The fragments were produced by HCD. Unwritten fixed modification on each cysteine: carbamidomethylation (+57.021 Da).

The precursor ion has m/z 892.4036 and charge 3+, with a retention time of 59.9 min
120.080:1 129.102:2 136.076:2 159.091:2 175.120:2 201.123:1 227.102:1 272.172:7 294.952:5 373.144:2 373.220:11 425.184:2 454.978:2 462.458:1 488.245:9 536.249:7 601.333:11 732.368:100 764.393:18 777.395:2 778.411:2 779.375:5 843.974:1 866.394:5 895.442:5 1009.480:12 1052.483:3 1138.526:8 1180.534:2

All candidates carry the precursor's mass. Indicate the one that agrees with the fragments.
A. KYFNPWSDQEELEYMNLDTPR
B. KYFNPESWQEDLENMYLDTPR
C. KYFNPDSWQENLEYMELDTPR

Selected: B, KYFNPESWQEDLENMYLDTPR. b and y ions that find a matching peak: 7 for A, 13 for B and 5 for C.

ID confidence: good
Labelled peaks: {"y6": 764.393, "y8": 1009.480, "y5": 601.333, "y3": 373.220, "y4": 488.245, "y9": 1138.526, "y2": 272.172, "b4-NH3": 536.249, "y7": 895.442, "b6": 779.375, "b7": 866.394, "b8": 1052.483, "y1": 175.120, "b9": 1180.534, "Imm-Y": 136.076, "Imm-W": 159.091, "internal-YFN": 425.184, "internal-PE": 227.102, "Imm-F": 120.080}